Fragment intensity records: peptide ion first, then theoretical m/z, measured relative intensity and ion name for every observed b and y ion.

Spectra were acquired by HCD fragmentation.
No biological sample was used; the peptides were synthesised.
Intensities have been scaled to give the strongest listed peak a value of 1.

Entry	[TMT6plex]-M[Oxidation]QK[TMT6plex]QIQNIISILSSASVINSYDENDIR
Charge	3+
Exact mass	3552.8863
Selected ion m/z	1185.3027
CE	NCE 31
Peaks
175.119, 0.120 = y(1)
288.203, 0.580 = y(2)
377.206, 0.030 = b(1)
403.230, 0.040 = y(3)
431.765, 0.010 = b(3)^2+
495.794, 0.050 = b(4)^2+
505.264, 0.020 = b(2)
517.273, 0.100 = y(4)
552.336, 0.080 = b(5)^2+
616.365, 0.160 = b(6)^2+
646.315, 0.280 = y(5)
673.387, 0.530 = b(7)^2+
729.929, 0.900 = b(8)^2+
761.342, 0.130 = y(6)
786.471, 1.000 = b(9)^2+
829.987, 0.950 = b(10)^2+
862.522, 0.030 = b(3)
886.529, 0.440 = b(11)^2+
924.406, 0.120 = y(7)
943.071, 0.710 = b(12)^2+
986.587, 0.340 = b(13)^2+
990.581, 0.040 = b(4)
1011.438, 0.230 = y(8)
1030.103, 0.070 = b(14)^2+
1065.621, 0.120 = b(15)^2+
1103.665, 0.060 = b(5)
1109.137, 0.220 = b(16)^2+
1125.481, 0.560 = y(9)
1215.214, 0.100 = b(18)^2+
1231.723, 0.050 = b(6)
1238.565, 0.690 = y(10)
1272.235, 0.040 = b(19)^2+
1315.751, 0.020 = b(20)^2+
1337.633, 0.220 = y(11)
1345.766, 0.040 = b(7)
1424.665, 0.440 = y(12)
1454.796, 0.020 = b(22)^2+
1458.850, 0.050 = b(8)
1495.702, 0.220 = y(13)
1571.934, 0.050 = b(9)
1582.734, 0.240 = y(14)
1633.853, 0.030 = b(25)^2+
1658.966, 0.030 = b(10)
1669.766, 0.380 = y(15)
1772.050, 0.020 = b(11)
1782.850, 0.170 = y(16)
1895.935, 0.030 = y(17)
1982.967, 0.070 = y(18)

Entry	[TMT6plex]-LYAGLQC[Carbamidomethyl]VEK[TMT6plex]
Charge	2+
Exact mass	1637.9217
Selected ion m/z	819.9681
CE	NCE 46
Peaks
343.254, 1.000 = b(1)
376.276, 0.340 = y(1)
505.318, 0.230 = y(2)
506.318, 0.580 = b(2)
577.355, 0.320 = b(3)
604.387, 0.070 = y(3)
634.376, 0.530 = b(4)
747.460, 0.150 = b(5)
764.417, 0.060 = y(4)
875.519, 0.080 = b(6)
1035.549, 0.020 = b(7)
1062.582, 0.010 = y(7)
1133.619, 0.010 = y(8)

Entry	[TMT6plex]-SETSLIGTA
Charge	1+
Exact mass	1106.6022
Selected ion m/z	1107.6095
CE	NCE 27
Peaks
317.202, 0.040 = b(1)
446.245, 0.110 = b(2)
547.292, 0.120 = b(3)
634.325, 0.210 = b(4)
747.409, 0.650 = b(5)
860.493, 1.000 = b(6)
917.514, 0.240 = b(7)
1018.562, 0.260 = b(8)

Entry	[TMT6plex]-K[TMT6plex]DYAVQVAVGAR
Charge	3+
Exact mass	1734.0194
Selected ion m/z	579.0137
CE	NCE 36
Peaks
175.119, 0.281 = y(1)
294.218, 0.031 = b(1)^2+
303.178, 0.062 = y(3)
351.731, 1.000 = b(2)^2+
402.246, 0.062 = y(4)
433.263, 0.250 = b(3)^2+
468.781, 0.469 = b(4)^2+
473.283, 0.250 = y(5)
518.316, 0.312 = b(5)^2+
572.352, 0.250 = y(6)
582.345, 0.719 = b(6)^2+
631.879, 0.344 = b(7)^2+
667.398, 0.344 = b(8)^2+
700.410, 0.250 = y(7)
702.455, 0.031 = b(2)
716.932, 0.062 = b(9)^2+
745.443, 0.062 = b(10)^2+
780.961, 0.094 = b(11)^2+
799.478, 0.156 = y(8)
870.516, 0.125 = y(9)
936.555, 0.062 = b(4)
1033.579, 0.281 = y(10)
1035.624, 0.094 = b(5)
1148.606, 0.062 = y(11)

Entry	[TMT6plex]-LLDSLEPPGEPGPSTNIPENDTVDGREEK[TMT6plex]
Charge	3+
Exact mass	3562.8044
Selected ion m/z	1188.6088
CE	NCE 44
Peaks
343.254, 0.470 = b(1)
376.276, 0.310 = y(1)
424.245, 0.160 = y(5)^2+
456.338, 0.210 = b(2)
505.318, 0.100 = y(2)
571.365, 1.000 = b(3)
581.817, 0.040 = y(8)^2+
634.361, 0.100 = y(3)
658.397, 0.660 = b(4)
696.352, 0.020 = y(10)^2+
771.481, 0.350 = b(5)
790.462, 0.010 = y(4)
809.400, 0.040 = y(12)^2+
847.484, 0.440 = y(5)
900.524, 0.430 = b(6)
962.510, 0.030 = y(6)
997.577, 0.040 = b(7)
1162.627, 0.120 = y(8)
1277.653, 0.020 = y(9)
1280.694, 0.010 = b(10)
1391.696, 0.020 = y(10)
1617.792, 0.070 = y(12)